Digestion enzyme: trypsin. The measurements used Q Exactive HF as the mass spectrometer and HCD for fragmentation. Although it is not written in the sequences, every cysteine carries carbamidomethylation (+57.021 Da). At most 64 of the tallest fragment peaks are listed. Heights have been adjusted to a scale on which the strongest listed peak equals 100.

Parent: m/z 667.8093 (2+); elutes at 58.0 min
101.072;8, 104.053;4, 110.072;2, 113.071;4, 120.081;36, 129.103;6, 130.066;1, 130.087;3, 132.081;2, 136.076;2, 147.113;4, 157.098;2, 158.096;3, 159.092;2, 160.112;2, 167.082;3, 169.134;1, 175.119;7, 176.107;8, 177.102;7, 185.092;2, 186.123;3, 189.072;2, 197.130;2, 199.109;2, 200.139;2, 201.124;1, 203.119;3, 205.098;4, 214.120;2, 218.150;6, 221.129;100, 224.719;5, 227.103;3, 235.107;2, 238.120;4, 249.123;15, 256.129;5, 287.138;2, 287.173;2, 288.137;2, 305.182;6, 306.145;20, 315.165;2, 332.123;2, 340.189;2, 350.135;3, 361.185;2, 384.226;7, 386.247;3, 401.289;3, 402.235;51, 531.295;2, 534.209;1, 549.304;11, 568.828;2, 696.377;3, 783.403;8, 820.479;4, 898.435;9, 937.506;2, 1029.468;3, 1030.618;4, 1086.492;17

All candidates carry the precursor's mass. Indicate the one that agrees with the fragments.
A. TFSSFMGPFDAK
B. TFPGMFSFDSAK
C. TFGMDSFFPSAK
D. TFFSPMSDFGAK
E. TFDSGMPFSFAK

C = TFGMDSFFPSAK.

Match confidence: 99%
What each peak is:
104.053: M immonium
120.081: F immonium
129.103: y1-H2O
130.087: y1-NH3
147.113: y1
157.098: internal PS-CO
167.082: internal PS-H2O
177.102: internal FG-CO
185.092: internal PS
200.139: y2-H2O
201.124: y2-NH3
205.098: internal FG
218.150: y2
221.129: a2
235.107: internal SF
238.120: internal PSA-H2O
249.123: b2
256.129: internal PSA
287.173: y3-H2O
288.137: b3-H2O
305.182: y3
306.145: b3
332.123: internal DSF-H2O
350.135: internal DSF
384.226: y4-H2O
402.235: y4
531.295: y5-H2O
549.304: y5
696.377: y6
783.403: y7
898.435: y8
1029.468: y9
1086.492: y10